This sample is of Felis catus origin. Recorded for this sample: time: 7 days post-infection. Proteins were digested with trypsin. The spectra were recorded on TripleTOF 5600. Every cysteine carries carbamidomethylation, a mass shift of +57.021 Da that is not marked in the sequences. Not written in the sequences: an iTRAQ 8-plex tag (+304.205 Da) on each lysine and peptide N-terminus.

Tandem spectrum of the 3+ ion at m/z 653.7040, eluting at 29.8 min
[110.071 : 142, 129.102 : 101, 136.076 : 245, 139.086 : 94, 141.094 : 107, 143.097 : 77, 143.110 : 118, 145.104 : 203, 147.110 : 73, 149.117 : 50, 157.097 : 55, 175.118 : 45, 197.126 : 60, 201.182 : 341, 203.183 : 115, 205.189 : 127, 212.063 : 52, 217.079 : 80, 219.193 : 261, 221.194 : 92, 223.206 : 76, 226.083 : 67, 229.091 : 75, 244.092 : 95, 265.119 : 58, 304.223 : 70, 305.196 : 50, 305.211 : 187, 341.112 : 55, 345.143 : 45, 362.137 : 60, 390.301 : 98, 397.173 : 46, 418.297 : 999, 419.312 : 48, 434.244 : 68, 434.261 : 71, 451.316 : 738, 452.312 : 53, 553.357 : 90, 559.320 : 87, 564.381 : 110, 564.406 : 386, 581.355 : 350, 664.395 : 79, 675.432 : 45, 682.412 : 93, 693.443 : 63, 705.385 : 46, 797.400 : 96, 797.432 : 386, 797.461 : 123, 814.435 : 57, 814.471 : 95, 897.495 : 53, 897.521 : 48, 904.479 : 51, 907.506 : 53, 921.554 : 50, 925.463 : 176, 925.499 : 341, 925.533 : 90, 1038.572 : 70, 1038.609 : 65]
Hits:
1. IYTDQLNNEIK | 99%
PTMs: only the fixed ones | Calculated mass: 1958.0934 Da | Bonds covered: 9 of 10 | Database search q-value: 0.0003 | Source protein: AIG1-type G domain-containing protein (LOC123384081, A0ABI8AAK3) | Organism: Felis catus | Observed mass: 1958.090 Da
Annotated peaks: 136.076 immonium Y; 229.091 NN internal; 244.092 DQ internal; 265.119 YT internal; 305.211 tag ion; 390.301 a1; 418.297 b1; 451.316 y1; 553.357 a2; 564.406 y2; 581.355 b2; 664.395 b3-H2O; 675.432 y3-H2O; 682.412 b3; 693.443 y3; 797.432 b4; 897.495 a5; 925.499 b5; 1038.572 b6